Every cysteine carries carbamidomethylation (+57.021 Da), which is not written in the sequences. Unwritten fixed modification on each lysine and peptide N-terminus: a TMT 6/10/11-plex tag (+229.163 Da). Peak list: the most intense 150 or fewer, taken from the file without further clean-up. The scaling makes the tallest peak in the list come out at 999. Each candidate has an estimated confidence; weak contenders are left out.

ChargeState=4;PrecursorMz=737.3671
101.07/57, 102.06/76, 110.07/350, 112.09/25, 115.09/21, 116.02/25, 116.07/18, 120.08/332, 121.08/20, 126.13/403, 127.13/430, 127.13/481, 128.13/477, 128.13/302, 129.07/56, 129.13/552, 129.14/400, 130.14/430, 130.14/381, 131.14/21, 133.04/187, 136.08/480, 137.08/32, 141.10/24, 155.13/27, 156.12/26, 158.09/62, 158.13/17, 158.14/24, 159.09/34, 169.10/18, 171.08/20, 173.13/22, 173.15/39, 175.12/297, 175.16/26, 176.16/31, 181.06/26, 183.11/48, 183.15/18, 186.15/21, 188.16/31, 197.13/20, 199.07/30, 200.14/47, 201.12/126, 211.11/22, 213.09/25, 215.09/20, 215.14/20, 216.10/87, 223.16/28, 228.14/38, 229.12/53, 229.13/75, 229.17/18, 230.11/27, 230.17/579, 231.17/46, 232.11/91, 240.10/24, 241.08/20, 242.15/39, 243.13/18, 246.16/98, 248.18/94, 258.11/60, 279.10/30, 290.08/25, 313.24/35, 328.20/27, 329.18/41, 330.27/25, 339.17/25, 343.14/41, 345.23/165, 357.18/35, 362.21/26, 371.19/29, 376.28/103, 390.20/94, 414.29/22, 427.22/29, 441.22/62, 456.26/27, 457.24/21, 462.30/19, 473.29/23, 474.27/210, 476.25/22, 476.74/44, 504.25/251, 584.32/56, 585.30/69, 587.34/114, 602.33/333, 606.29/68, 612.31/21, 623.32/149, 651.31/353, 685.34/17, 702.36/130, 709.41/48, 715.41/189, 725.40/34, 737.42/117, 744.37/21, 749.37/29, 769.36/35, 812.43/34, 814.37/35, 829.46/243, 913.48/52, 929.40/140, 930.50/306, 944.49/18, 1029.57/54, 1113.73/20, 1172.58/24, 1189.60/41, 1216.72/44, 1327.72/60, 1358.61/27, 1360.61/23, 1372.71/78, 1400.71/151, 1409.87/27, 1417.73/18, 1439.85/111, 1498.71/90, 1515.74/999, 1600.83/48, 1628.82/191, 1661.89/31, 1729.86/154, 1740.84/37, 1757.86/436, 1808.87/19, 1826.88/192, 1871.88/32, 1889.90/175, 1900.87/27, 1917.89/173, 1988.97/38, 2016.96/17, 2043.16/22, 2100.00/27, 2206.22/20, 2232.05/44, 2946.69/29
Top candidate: CNFYDNKDLECVTNLQEVAR, 99%
Molecular formula: C120[13C]8H202N32[15N]2O41S2
Organism: Homo sapiens
Order not shown by the fragments: N6-K7
Assigned peaks: [(101.07, "immonium Q"), (102.06, "immonium E"), (112.09, "immonium R-NH3"), (120.08, "immonium F"), (121.08, "immonium F isotope"), (126.13, "tag reporter"), (127.13, "tag reporter"), (127.13, "tag reporter"), (128.13, "tag reporter"), (128.13, "tag reporter"), (129.13, "tag reporter"), (129.14, "tag reporter"), (130.14, "tag reporter"), (130.14, "tag reporter"), (131.14, "tag reporter"), (133.04, "immonium C(cam)"), (136.08, "immonium Y"), (137.08, "immonium Y isotope"), (158.09, "y1-NH3"), (173.13, "int(VT-CO)"), (175.12, "y1"), (183.11, "int(VT-H2O)"), (200.14, "int(NL-CO)"), (201.12, "int(VT)"), (215.14, "int(LE-CO)"), (216.10, "int(TN)"), (228.14, "int(NL)"), (229.12, "int(DL)"), (229.13, "y2-NH3"), (230.11, "int(QE-CO)"), (230.17, "intact tag"), (231.17, "intact tag isotope"), (240.10, "int(QE-H2O)"), (242.15, "int(LQ)"), (243.13, "int(LE)"), (246.16, "y2"), (258.11, "int(QE)"), (279.10, "int(YD)"), (290.08, "int(EC)"), (328.20, "y3-NH3"), (329.18, "int(TNL)"), (339.17, "int(QEV-H2O)"), (345.23, "y3"), (357.18, "int(QEV)"), (362.21, "a1"), (371.19, "int(LQE)"), (390.20, "b1"), (456.26, "y4-H2O"), (457.24, "y4-NH3"), (473.29, "int(KD)"), (474.27, "y4"), (476.25, "a2"), (504.25, "b2"), (584.32, "y5-H2O"), (585.30, "y5-NH3"), (587.34, "int(DNK)"), (602.33, "y5"), (623.32, "a3"), (651.31, "b3"), (702.36, "int(DNKD)"), (715.41, "y6"), (749.37, "b8-H2O++"), (812.43, "y7-NH3"), (814.37, "b4"), (829.46, "y7"), (913.48, "y8-NH3"), (929.40, "b5"), (930.50, "y8"), (1029.57, "y9"), (1172.58, "y10-NH3"), (1189.60, "y10"), (1372.71, "a7"), (1400.71, "b7"), (1498.71, "b8-NH3"), (1515.74, "b8"), (1600.83, "a9"), (1628.82, "b9"), (1729.86, "a10"), (1740.84, "b10-NH3"), (1757.86, "b10"), (1889.90, "a11"), (1900.87, "b11-NH3"), (1917.89, "b11"), (1988.97, "a12"), (2016.96, "b12"), (2100.00, "b13-H2O"), (2232.05, "b14")]

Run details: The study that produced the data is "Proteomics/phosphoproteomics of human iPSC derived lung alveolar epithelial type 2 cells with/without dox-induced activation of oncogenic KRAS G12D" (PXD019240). The sample originates from Homo sapiens. Experimental condition: strain: iPSC line with NKX2-1 GFP and SFTPC tdTomato reporters; material: iPSC-derived alveolar epithelial type 2 cells; genotype: doxycycline-inducible KRAS G12D in AAVS1; extract: whole proteome; tmt mix: doxycycline vs vehicle. Cleavage enzyme: trypsin. The mass spectrometer was Q Exactive HF-X. Multiply charged fragments may be listed at their singly charged m/z, since the data were charge-deconvoluted.